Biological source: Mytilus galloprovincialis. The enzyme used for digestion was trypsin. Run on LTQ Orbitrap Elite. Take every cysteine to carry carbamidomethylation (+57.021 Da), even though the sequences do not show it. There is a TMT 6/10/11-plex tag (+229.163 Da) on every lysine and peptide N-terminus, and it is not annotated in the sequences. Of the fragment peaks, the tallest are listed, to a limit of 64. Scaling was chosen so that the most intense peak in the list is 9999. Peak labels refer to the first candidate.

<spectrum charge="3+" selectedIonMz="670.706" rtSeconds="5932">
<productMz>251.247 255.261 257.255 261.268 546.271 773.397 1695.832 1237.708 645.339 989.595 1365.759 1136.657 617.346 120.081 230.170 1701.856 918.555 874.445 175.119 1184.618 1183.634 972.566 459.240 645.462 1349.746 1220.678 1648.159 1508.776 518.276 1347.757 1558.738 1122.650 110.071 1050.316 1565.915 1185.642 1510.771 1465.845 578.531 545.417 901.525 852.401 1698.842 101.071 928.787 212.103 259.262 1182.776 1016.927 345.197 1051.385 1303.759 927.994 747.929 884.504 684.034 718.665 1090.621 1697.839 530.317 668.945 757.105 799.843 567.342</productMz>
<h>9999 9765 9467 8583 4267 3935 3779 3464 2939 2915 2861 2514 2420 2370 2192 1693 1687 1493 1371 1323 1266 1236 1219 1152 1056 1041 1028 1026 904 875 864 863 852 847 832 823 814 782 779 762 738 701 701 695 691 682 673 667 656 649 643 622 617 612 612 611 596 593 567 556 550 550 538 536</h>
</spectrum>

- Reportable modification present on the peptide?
  Nope.

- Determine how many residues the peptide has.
  14 residues.

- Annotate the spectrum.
  175.119 is y1, 645.462 is y3, 918.555 is y6, 989.595 is y7, 1136.657 is y8, 1237.708 is y9, 1365.759 is y10, 345.197 is b1, 459.240 is b2, 546.271 is b3, 645.339 is b4, 773.397 is b5, 874.445 is b6, 901.525 is y6-NH3, 972.566 is y7-NH3, 1220.678 is y9-NH3, 1347.757 is y10-H2O, 518.276 is a3, 617.346 is a4, 101.071 is imm. Q, 120.081 is imm. F, 230.170 is intact tag

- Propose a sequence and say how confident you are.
  DNSVQTFATGDKLR
How sure: firm, 99%

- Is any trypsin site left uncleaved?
  Count: 1. Location: after K12.

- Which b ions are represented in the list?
  b1, b2, b3, b4, b5 and b6.

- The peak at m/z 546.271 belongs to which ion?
  Identity of m/z 546.271: b3 - the first 3 residues (DNS), charge 1+.